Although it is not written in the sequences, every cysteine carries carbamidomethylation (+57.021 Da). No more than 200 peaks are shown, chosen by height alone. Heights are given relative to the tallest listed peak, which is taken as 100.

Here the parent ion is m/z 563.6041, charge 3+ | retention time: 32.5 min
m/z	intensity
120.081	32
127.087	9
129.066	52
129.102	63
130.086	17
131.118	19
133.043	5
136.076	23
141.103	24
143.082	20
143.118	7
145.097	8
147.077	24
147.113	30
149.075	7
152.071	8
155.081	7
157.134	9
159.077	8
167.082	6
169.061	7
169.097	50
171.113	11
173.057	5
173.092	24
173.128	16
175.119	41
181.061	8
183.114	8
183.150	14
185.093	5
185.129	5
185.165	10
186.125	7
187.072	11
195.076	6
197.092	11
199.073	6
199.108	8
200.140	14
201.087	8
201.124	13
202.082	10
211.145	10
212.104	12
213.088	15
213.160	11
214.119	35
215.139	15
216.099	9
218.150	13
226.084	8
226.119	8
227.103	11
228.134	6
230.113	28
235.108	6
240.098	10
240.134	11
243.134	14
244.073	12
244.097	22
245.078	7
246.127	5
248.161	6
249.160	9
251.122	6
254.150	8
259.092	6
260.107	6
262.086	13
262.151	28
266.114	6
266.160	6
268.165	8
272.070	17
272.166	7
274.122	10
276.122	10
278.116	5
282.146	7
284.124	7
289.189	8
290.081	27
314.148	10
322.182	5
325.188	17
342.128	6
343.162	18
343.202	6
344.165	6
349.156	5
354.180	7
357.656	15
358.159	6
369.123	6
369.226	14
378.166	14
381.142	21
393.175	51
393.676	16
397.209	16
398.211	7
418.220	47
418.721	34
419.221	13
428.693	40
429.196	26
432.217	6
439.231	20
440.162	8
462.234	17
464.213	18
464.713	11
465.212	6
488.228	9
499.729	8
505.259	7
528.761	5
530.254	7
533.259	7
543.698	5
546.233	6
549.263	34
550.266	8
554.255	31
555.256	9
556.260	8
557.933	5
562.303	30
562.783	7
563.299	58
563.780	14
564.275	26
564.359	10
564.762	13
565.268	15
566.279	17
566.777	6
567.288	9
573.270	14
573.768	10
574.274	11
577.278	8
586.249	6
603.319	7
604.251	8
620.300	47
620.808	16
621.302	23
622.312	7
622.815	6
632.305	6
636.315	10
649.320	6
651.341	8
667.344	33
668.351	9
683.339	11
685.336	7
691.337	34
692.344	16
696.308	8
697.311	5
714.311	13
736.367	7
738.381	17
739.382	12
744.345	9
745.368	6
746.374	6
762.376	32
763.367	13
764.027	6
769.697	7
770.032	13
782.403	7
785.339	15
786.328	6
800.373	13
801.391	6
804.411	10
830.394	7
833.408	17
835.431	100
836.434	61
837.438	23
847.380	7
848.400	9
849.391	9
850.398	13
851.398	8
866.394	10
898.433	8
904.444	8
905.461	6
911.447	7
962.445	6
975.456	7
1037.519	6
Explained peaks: y1 (175.119), y2 (262.151), y4 (462.234), y5 (549.263), y6 (620.300), y7 (691.337), y8 (762.376), y9 (833.408), y10 (904.444), b5 (586.249), b6 (714.311), b7 (785.339), b2-NH3 (240.098), y5 isotope (550.266), y6 isotope (621.302), y7 isotope (692.344)
Best hit: QQEEAQAAAAAASAESR
Estimated confidence: 99%
Modifications: none
Chemical formula: C66H109N23O29
Mass error: +8.5 ppm
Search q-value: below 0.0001
Protein match: Sodium channel protein type 2 subunit alpha (Scn2a, B1AWN6)
Observed mass: 1687.790 Da
Order not shown by the fragments: Q1-A5, A14-E15
Another precursor seems to contribute: ECPAIDYTR/2 at m/z 562.76, with b2 (290.081), y3 (439.231), y4 (554.255), y5 (667.344), y6 (738.381), y7 (835.431)

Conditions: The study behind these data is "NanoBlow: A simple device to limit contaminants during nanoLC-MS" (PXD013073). The sample under study is from Mus musculus. Sample details: material: brain tryptic digest; dose: 100 ng peptide injected. The protein sample was treated with trypsin for digestion. These are HCD spectra acquired on Q Exactive.